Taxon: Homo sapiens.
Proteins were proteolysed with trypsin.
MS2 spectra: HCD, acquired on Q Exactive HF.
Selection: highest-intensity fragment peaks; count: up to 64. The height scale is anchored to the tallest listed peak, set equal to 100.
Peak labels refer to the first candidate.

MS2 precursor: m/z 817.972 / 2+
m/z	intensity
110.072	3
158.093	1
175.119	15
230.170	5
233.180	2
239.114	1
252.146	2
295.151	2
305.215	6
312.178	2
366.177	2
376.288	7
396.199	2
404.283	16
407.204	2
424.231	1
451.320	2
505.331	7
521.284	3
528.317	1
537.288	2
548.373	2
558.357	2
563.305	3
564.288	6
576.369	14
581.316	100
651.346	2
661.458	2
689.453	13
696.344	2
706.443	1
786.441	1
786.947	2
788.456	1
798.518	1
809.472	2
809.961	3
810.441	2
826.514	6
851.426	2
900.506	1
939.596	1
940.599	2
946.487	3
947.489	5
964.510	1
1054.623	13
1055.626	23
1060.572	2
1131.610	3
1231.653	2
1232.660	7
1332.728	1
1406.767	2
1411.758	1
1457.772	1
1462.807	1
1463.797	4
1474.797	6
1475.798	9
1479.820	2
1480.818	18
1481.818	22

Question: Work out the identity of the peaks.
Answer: 175.119 = y1 +R, 312.178 = y2 +H, 581.316 = y5 +PAT, 696.344 = y6 +D, 946.487 = y8 +HI, 1231.653 = y11 +TAI, 404.283 = b1 +[+304.2071]-V, 505.331 = b2 +T, 576.369 = b3 +A, 689.453 = b4 +I, 826.514 = b5 +H, 939.596 = b6 +I, 1054.623 = b7 +D, 158.093 = y1-NH3, 295.151 = y2-NH3, 396.199 = y3-NH3, 563.305 = y5-H2O, 564.288 = y5-NH3, 521.284 = y9-H2O++, 558.357 = b3-H2O, 376.288 = a1, 548.373 = a3, 661.458 = a4, 798.518 = a5, 239.114 = TH internal, 366.177 = HID internal, 407.204 = PATH internal, 110.072 = H immonium, 305.215 = whole tag

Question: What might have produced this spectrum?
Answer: [+304.2071]-VTAIHIDPATHR
Assignment confidence: 0.99

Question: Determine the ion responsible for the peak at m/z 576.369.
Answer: m/z 576.369 is identified as b3, representing the first 3 residues (VTA), charge 1+.